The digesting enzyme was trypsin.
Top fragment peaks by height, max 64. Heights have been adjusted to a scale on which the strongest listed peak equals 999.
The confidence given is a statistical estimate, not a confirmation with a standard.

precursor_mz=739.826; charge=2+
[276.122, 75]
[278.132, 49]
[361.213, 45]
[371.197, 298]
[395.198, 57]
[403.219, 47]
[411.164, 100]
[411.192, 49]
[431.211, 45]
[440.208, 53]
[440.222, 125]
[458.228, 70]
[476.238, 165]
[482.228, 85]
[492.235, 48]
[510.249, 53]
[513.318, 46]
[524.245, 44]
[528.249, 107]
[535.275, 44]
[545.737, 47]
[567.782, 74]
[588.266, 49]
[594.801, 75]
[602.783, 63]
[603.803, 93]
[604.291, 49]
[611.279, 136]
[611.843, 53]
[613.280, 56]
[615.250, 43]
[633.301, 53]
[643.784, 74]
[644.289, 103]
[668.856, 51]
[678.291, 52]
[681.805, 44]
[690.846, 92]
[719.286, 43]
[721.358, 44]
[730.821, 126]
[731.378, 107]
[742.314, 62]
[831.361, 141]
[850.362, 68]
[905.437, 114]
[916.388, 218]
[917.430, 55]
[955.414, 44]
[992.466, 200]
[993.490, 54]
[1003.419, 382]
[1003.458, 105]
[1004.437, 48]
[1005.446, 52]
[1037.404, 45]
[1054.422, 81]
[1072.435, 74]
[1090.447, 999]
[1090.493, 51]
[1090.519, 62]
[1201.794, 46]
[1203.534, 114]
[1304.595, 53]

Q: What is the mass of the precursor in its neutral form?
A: 1477.637 Da, which is the difference m/z − 1.00728 multiplied by 2.

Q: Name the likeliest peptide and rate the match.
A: SSTLSSSSMSLS[Phospho]PK
Assignment confidence: 0.98

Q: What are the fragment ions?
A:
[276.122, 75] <b3>
[278.132, 49] <none>
[361.213, 45] <none>
[371.197, 298] <b4-H2O>
[395.198, 57] <none>
[403.219, 47] <none>
[411.164, 100] <y3>
[411.192, 49] <none>
[431.211, 45] <none>
[440.208, 53] <none>
[440.222, 125] <none>
[458.228, 70] <b5-H2O>
[476.238, 165] <b5>
[482.228, 85] <none>
[492.235, 48] <none>
[510.249, 53] <none>
[513.318, 46] <none>
[524.245, 44] <y4>
[528.249, 107] <none>
[535.275, 44] <none>
[545.737, 47] <y10(2+)>
[567.782, 74] <none>
[588.266, 49] <none>
[594.801, 75] <none>
[602.783, 63] <none>
[603.803, 93] <y12-H3PO4(2+)>
[604.291, 49] <none>
[611.279, 136] <y5>
[611.843, 53] <none>
[613.280, 56] <none>
[615.250, 43] <none>
[633.301, 53] <none>
[643.784, 74] <y12-H2O(2+)>
[644.289, 103] <y12-NH3(2+)>
[668.856, 51] <none>
[678.291, 52] <none>
[681.805, 44] <none>
[690.846, 92] <precursor-H3PO4(2+)>
[719.286, 43] <none>
[721.358, 44] <none>
[730.821, 126] <precursor-H2O(2+)>
[731.378, 107] <y7-H3PO4>
[742.314, 62] <y6>
[831.361, 141] <none>
[850.362, 68] <b9-H2O>
[905.437, 114] <y9-H3PO4>
[916.388, 218] <y8>
[917.430, 55] <none>
[955.414, 44] <b10>
[992.466, 200] <y10-H3PO4>
[993.490, 54] <none>
[1003.419, 382] <y9>
[1003.458, 105] <none>
[1004.437, 48] <none>
[1005.446, 52] <none>
[1037.404, 45] <none>
[1054.422, 81] <none>
[1072.435, 74] <y10-H2O>
[1090.447, 999] <y10>
[1090.493, 51] <none>
[1090.519, 62] <none>
[1201.794, 46] <none>
[1203.534, 114] <y11>
[1304.595, 53] <y12>

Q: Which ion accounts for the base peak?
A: At m/z 1090.447: y10, corresponding to the last 10 residues (SSSSMSLSPK), charge 1+.